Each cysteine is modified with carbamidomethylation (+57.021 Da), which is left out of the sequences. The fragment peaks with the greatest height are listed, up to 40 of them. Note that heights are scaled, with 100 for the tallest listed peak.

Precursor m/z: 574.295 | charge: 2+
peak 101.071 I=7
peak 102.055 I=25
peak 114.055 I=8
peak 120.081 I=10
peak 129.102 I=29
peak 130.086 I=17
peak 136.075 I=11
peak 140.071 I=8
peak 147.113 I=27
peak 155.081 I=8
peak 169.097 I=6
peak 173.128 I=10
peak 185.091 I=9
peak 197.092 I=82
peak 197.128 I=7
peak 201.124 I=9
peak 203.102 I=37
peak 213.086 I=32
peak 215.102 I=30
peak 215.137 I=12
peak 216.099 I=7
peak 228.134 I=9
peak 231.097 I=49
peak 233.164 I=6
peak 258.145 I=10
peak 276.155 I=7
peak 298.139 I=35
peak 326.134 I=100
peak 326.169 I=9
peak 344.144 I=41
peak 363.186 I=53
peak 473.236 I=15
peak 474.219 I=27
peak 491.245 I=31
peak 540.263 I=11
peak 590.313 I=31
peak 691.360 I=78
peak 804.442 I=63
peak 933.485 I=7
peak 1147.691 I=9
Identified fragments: 326.134 b3-H2O+, 197.092 b2-H2O+, 691.360 y6+, 804.442 y7+, 363.186 y3+, 231.097 int(TE), 344.144 b3+, 203.102 int(TE-CO), 213.086 int(TE-H2O), 491.245 y4+, 590.313 y5+, 215.102 b2+, 129.102 y1-H2O+, 474.219 y4-NH3+, 147.113 y1+, 102.055 imm. E, 130.086 y1-NH3+, 473.236 y4-H2O+, 215.137 int(LT), 540.263 b5-H2O+, 258.145 y2-H2O+, 173.128 int(TV-CO), 201.124 int(TV), 228.134 int(VQ), 114.055 b1+, 933.485 y8+, 216.099 int(QS), 276.155 y2+, 101.071 imm. Q, 197.128 int(LT-H2O)
Proposed peptide: [+42.0106]-ATELTVQSEK
Probability: 0.99
Modified residues: acetylation on the N-terminus
Bond coverage: 9 of 9
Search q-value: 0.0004
Order taken from the database: none

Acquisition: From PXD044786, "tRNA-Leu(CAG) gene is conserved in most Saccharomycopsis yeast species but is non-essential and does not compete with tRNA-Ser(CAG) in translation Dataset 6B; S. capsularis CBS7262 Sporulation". In terms of species, the sample is from Saccharomycopsis capsularis. Recorded for this sample: strain: CBS7262; material: cells; treatment: sporulation conditions; medium: YM agar; time: 24 days at 25°C. Digestion protease: trypsin. The experiment used Q Exactive as its mass spectrometer. The software merged each recognised isotope cluster into one peak at charge 1.